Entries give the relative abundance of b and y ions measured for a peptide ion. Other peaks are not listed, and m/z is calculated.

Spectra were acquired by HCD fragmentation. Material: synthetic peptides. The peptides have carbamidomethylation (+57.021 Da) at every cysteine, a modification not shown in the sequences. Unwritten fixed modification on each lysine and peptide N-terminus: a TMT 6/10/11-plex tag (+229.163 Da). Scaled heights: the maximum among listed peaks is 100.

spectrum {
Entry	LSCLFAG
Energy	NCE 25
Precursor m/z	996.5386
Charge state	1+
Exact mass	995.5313
| peak_mz | rel. int. % | ion |
| ----- | ----- | ----- |
| 343.254 | 32 | b1 |
| 430.286 | 18 | b2 |
| 590.317 | 33 | b3 |
| 654.292 | 1 | y6 |
| 703.401 | 74 | b4 |
| 850.469 | 100 | b5 |
| 921.507 | 79 | b6 |
}

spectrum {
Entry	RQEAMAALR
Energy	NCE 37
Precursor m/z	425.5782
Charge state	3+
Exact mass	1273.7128
| peak_mz | rel. int. % | ion |
| ----- | ----- | ----- |
| 175.119 | 100 | y1 |
| 193.639 | 19 | b1^2+ |
| 257.669 | 8 | b2^2+ |
| 288.203 | 12 | y2 |
| 322.190 | 39 | b3^2+ |
| 357.708 | 25 | b4^2+ |
| 359.240 | 31 | y3 |
| 386.271 | 16 | b1 |
| 423.229 | 59 | b5^2+ |
| 430.277 | 88 | y4 |
| 458.747 | 99 | b6^2+ |
| 494.266 | 64 | b7^2+ |
| 514.330 | 2 | b2 |
| 561.318 | 65 | y5 |
| 632.355 | 39 | y6 |
| 643.372 | 5 | b3 |
| 714.410 | 9 | b4 |
| 761.397 | 14 | y7 |
| 845.450 | 10 | b5 |
| 889.456 | 15 | y8 |
| 916.487 | 15 | b6 |
| 987.524 | 10 | b7 |
}

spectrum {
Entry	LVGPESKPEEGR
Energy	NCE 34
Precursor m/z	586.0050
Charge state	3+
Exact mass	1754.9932
| peak_mz | rel. int. % | ion |
| ----- | ----- | ----- |
| 175.119 | 19 | y1 |
| 232.140 | 100 | y2 |
| 343.254 | 51 | b1 |
| 361.183 | 31 | y3 |
| 442.323 | 25 | b2 |
| 472.772 | 4 | y6^2+ |
| 499.344 | 18 | b3 |
| 516.288 | 46 | y7^2+ |
| 585.368 | 66 | b7^2+ |
| 587.278 | 17 | y5 |
| 629.335 | 13 | y9^2+ |
| 633.895 | 1 | b8^2+ |
| 657.846 | 30 | y10^2+ |
| 698.416 | 23 | b9^2+ |
| 707.380 | 34 | y11^2+ |
| 725.440 | 11 | b5 |
| 762.937 | 41 | b10^2+ |
| 791.448 | 12 | b11^2+ |
| 812.472 | 2 | b6 |
| 1257.664 | 2 | y9 |
| 1314.685 | 2 | y10 |
}

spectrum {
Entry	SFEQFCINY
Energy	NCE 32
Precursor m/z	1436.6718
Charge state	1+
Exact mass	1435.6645
| peak_mz | rel. int. % | ion |
| ----- | ----- | ----- |
| 296.124 | 2 | y2 |
| 317.202 | 28 | b1 |
| 464.271 | 26 | b2 |
| 593.313 | 83 | b3 |
| 721.372 | 100 | b4 |
| 868.440 | 49 | b5 |
| 1028.471 | 62 | b6 |
| 1141.555 | 12 | b7 |
| 1255.598 | 7 | b8 |
}

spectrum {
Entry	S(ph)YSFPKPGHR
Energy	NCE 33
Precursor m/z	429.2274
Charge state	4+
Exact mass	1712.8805
| peak_mz | rel. int. % | ion |
| ----- | ----- | ----- |
| 175.119 | 13 | y1 |
| 233.630 | 12 | y4^2+ |
| 312.178 | 2 | y2 |
| 369.199 | 6 | y3 |
| 397.169 | 3 | b1 |
| 412.259 | 10 | y5^2+ |
| 460.785 | 100 | y6^2+ |
| 466.252 | 35 | y4 |
| 534.319 | 7 | y7^2+ |
| 624.825 | 2 | b6^2+ |
| 647.264 | 6 | b3 |
| 794.332 | 1 | b4 |
}

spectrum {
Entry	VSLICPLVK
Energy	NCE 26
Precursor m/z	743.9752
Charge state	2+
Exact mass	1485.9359
| peak_mz | rel. int. % | ion |
| ----- | ----- | ----- |
| 329.239 | 88 | b1 |
| 343.244 | 2 | y4^2+ |
| 376.276 | 86 | y1 |
| 416.271 | 32 | b2 |
| 423.259 | 4 | y5^2+ |
| 475.344 | 25 | y2 |
| 529.355 | 65 | b3 |
| 579.860 | 2 | y8^2+ |
| 588.428 | 5 | y3 |
| 642.439 | 98 | b4 |
| 685.481 | 100 | y4 |
| 802.469 | 64 | b5 |
| 845.512 | 79 | y5 |
| 899.522 | 1 | b6 |
| 958.596 | 29 | y6 |
| 1012.606 | 12 | b7 |
| 1071.680 | 10 | y7 |
| 1111.675 | 24 | b8 |
| 1158.712 | 43 | y8 |
}

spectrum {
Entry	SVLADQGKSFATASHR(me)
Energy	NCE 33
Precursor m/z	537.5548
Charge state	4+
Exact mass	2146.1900
| peak_mz | rel. int. % | ion |
| ----- | ----- | ----- |
| 163.600 | 2 | y2^2+ |
| 189.135 | 16 | y1 |
| 207.116 | 9 | y3^2+ |
| 242.635 | 7 | y4^2+ |
| 293.159 | 15 | y5^2+ |
| 317.202 | 3 | b1 |
| 326.194 | 5 | y2 |
| 328.677 | 11 | y6^2+ |
| 402.212 | 3 | y7^2+ |
| 413.226 | 33 | y3 |
| 416.271 | 51 | b2 |
| 445.728 | 5 | y8^2+ |
| 478.267 | 3 | y11^3+ |
| 484.263 | 32 | y4 |
| 516.609 | 4 | y12^3+ |
| 529.355 | 100 | b3 |
| 585.310 | 73 | y5 |
| 600.392 | 68 | b4 |
| 624.357 | 17 | y9^2+ |
| 629.382 | 40 | b8^2+ |
| 652.867 | 74 | y10^2+ |
| 656.347 | 80 | y6 |
| 672.898 | 52 | b9^2+ |
| 715.419 | 46 | b5 |
| 716.897 | 25 | y11^2+ |
| 746.432 | 28 | b10^2+ |
| 774.410 | 18 | y12^2+ |
| 781.951 | 17 | b11^2+ |
| 803.416 | 14 | y7 |
| 809.929 | 9 | y13^2+ |
| 843.477 | 4 | b6 |
| 890.448 | 17 | y8 |
}

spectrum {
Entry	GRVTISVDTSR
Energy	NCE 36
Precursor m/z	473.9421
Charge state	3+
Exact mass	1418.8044
| peak_mz | rel. int. % | ion |
| ----- | ----- | ----- |
| 175.119 | 35 | y1 |
| 222.150 | 15 | b2^2+ |
| 262.151 | 4 | y2 |
| 271.684 | 1 | b3^2+ |
| 287.192 | 2 | b1 |
| 322.208 | 6 | b4^2+ |
| 363.199 | 62 | y3 |
| 378.750 | 3 | b5^2+ |
| 422.266 | 17 | b6^2+ |
| 471.800 | 10 | b7^2+ |
| 478.226 | 22 | y4 |
| 529.314 | 100 | b8^2+ |
| 577.294 | 13 | y5 |
| 579.838 | 15 | b9^2+ |
| 623.354 | 11 | b10^2+ |
| 664.326 | 50 | y6 |
| 756.493 | 1 | b5 |
| 777.410 | 13 | y7 |
| 843.525 | 3 | b6 |
| 878.458 | 8 | y8 |
| 977.526 | 6 | y9 |
| 1057.620 | 2 | b8 |
}

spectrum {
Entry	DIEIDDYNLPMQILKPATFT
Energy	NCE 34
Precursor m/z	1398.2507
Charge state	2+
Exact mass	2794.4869
| peak_mz | rel. int. % | ion |
| ----- | ----- | ----- |
| 267.134 | 1 | y2 |
| 345.197 | 41 | b1 |
| 368.182 | 1 | y3 |
| 458.281 | 25 | b2 |
| 536.271 | 17 | y5 |
| 587.324 | 60 | b3 |
| 700.408 | 28 | b4 |
| 815.435 | 53 | b5 |
| 893.529 | 38 | y6 |
| 930.462 | 73 | b6 |
| 1006.613 | 20 | y7 |
| 1093.525 | 21 | b7 |
| 1119.698 | 9 | y8 |
| 1130.619 | 100 | b15^2+ |
| 1179.145 | 2 | b16^2+ |
| 1207.568 | 54 | b8 |
| 1214.664 | 10 | b17^2+ |
| 1247.756 | 5 | y9 |
| 1265.187 | 7 | b18^2+ |
| 1320.652 | 54 | b9 |
| 1338.722 | 4 | b19^2+ |
| 1378.797 | 2 | y10 |
| 1417.705 | 2 | b10 |
| 1475.849 | 26 | y11 |
| 1548.745 | 3 | b11 |
| 1588.933 | 3 | y12 |
| 1676.804 | 4 | b12 |
| 1702.976 | 2 | y13 |
| 1789.888 | 4 | b13 |
| 1866.040 | 2 | y14 |
| 1902.972 | 3 | b14 |
| 1981.067 | 1 | y15 |
}

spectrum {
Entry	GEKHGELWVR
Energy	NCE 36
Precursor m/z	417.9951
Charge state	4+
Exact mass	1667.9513
| peak_mz | rel. int. % | ion |
| ----- | ----- | ----- |
| 175.119 | 28 | y1 |
| 274.187 | 16 | y2 |
| 287.192 | 4 | b1 |
| 304.189 | 22 | b4^3+ |
| 323.196 | 15 | b5^3+ |
| 366.210 | 12 | b6^3+ |
| 387.250 | 100 | b3^2+ |
| 403.905 | 2 | b7^3+ |
| 416.234 | 14 | b2 |
| 418.582 | 2 | y8^3+ |
| 448.741 | 2 | y7^2+ |
| 455.779 | 15 | b4^2+ |
| 460.267 | 36 | y3 |
| 484.290 | 13 | b5^2+ |
| 548.811 | 22 | b6^2+ |
| 573.351 | 27 | y4 |
| 605.353 | 4 | b7^2+ |
| 627.369 | 1 | y8^2+ |
| 702.393 | 8 | y5 |
| 759.415 | 23 | y6 |
| 896.474 | 2 | y7 |
}

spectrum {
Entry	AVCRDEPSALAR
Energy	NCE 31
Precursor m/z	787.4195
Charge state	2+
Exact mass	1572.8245
| peak_mz | rel. int. % | ion |
| ----- | ----- | ----- |
| 175.119 | 87 | y1 |
| 246.156 | 8 | y2 |
| 301.207 | 11 | b1 |
| 400.276 | 7 | b2 |
| 614.362 | 90 | y6 |
| 637.320 | 9 | y11^2+ |
| 664.845 | 14 | b10^2+ |
| 700.364 | 24 | b11^2+ |
| 716.407 | 14 | b4 |
| 743.405 | 100 | y7 |
| 831.434 | 87 | b5 |
| 858.432 | 15 | y8 |
| 960.477 | 55 | b6 |
| 1215.599 | 7 | b9 |
| 1328.683 | 8 | b10 |
| 1399.720 | 39 | b11 |
}

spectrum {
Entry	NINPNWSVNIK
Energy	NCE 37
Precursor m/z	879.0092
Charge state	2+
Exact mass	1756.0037
| peak_mz | rel. int. % | ion |
| ----- | ----- | ----- |
| 344.213 | 100 | b1 |
| 376.276 | 65 | y1 |
| 457.297 | 49 | b2 |
| 489.360 | 23 | y2 |
| 571.340 | 81 | b3 |
| 603.403 | 45 | y3 |
| 668.393 | 7 | b4 |
| 702.471 | 19 | y4 |
| 782.436 | 22 | b5 |
| 789.503 | 31 | y5 |
| 968.515 | 10 | b6 |
| 975.582 | 16 | y6 |
| 1055.547 | 12 | b7 |
| 1089.625 | 8 | y7 |
| 1154.616 | 6 | b8 |
| 1186.678 | 34 | y8 |
| 1268.658 | 10 | b9 |
| 1300.721 | 9 | y9 |
| 1381.743 | 4 | b10 |
}

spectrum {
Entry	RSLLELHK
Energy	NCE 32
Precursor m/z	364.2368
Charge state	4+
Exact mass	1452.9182
| peak_mz | rel. int. % | ion |
| ----- | ----- | ----- |
| 193.639 | 3 | b1^2+ |
| 237.155 | 3 | b2^2+ |
| 257.171 | 39 | y2^2+ |
| 293.697 | 7 | b3^2+ |
| 313.713 | 7 | y3^2+ |
| 350.239 | 18 | b4^2+ |
| 360.224 | 2 | b7^3+ |
| 376.276 | 79 | y1 |
| 378.234 | 2 | y4^2+ |
| 414.761 | 100 | b5^2+ |
| 434.776 | 5 | y5^2+ |
| 471.303 | 25 | b6^2+ |
| 513.335 | 17 | y2 |
| 539.832 | 2 | b7^2+ |
| 626.419 | 2 | y3 |
| 699.471 | 3 | b4 |
| 828.514 | 15 | b5 |
| 941.598 | 2 | b6 |
}